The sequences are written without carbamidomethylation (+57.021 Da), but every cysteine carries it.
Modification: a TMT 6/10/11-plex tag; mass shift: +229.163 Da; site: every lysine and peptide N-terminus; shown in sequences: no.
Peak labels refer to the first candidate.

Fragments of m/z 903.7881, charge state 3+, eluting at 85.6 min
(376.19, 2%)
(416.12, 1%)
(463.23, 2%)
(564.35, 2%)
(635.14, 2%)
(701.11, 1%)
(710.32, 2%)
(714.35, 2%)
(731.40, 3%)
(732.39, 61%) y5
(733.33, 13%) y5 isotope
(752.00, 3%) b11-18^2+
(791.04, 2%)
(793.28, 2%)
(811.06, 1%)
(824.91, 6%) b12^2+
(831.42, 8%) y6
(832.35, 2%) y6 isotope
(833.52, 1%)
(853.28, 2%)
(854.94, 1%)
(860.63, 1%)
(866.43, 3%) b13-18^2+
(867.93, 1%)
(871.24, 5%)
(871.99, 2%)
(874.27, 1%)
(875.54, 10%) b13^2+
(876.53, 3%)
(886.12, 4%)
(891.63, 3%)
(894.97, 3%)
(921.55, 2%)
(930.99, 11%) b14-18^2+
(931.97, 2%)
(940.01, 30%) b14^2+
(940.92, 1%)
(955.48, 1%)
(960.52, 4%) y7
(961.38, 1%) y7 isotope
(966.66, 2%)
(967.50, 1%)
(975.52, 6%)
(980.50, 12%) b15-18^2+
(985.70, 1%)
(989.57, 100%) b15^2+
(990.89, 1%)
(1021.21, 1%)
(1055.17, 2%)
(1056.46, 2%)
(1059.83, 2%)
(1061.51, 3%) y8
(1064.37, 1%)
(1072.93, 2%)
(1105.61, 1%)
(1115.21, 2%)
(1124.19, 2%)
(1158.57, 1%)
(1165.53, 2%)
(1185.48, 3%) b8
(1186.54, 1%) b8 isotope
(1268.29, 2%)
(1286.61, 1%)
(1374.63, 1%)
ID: HTIENMTETSM[+15.9949]QTEVPATSK
Certainty: very high, 98%
Other possibilities: none
Mods: oxidation on M11
Molecular formula: C107[13C]8H191N27[15N]2O41S2
Calculated mass: 2708.3403 Da
Precursor error: +0.8 ppm
Cleavages seen: 5 of 19
Protein: Cordon-bleu protein-like 1 (Cobll1, Q3UMF0)
Neutral mass: 2708.342 Da

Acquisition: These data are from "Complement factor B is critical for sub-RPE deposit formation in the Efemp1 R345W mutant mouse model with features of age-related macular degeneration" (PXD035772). Organism of origin: Mus musculus. Peptides were produced with trypsin as the protease. Acquisition details: instrument Orbitrap Fusion Lumos, fragmentation CID. MS2 resolution: low (0.5 m/z tolerance).